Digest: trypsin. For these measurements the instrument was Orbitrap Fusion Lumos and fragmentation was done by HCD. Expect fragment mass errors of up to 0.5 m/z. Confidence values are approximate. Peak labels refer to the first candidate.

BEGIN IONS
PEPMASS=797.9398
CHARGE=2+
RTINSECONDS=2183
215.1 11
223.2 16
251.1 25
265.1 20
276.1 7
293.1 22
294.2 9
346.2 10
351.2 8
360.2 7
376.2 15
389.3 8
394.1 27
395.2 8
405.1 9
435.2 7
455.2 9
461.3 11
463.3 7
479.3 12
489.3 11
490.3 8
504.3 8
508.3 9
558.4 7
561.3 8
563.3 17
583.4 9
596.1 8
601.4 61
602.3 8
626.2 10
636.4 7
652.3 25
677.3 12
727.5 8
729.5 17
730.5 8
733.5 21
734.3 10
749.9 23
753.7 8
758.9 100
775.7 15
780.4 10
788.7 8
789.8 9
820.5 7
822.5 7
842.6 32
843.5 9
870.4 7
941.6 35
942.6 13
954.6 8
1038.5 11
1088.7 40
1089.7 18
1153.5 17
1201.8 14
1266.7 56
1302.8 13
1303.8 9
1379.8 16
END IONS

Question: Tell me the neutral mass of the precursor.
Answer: 1593.865 Da, the result of (m/z minus 1.00728) times 2.

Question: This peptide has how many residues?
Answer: 13 residues.

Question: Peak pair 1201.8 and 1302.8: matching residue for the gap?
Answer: Spacing 101.0 -> threonine (T), residue mass 101.0.

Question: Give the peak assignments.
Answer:
601.4 y5
1088.7 y9
941.6 y8
842.6 y7
394.1 b3
293.1 b2
265.1 a2
1089.7 y9 iso1
729.5 y6
376.2 b3-H2O
1201.8 y10
1302.8 y11
942.6 y8 iso1
479.3 a4
489.3 b4-H2O
583.4 y5-H2O
843.5 y7 iso1
1303.8 y11 iso1
389.3 y3
602.3 y5 iso1
504.3 y4
730.5 y6 iso1
395.2 b3 iso1
636.4 b5-H2O

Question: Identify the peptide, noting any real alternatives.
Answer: YETLFVLKPDLEK
Confidence in the match: confident, 99%
Runners-up: none close

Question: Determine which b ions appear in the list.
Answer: b2 and b3.

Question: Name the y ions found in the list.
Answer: y3, y4, y5, y6, y7, y8, y9, y10 and y11.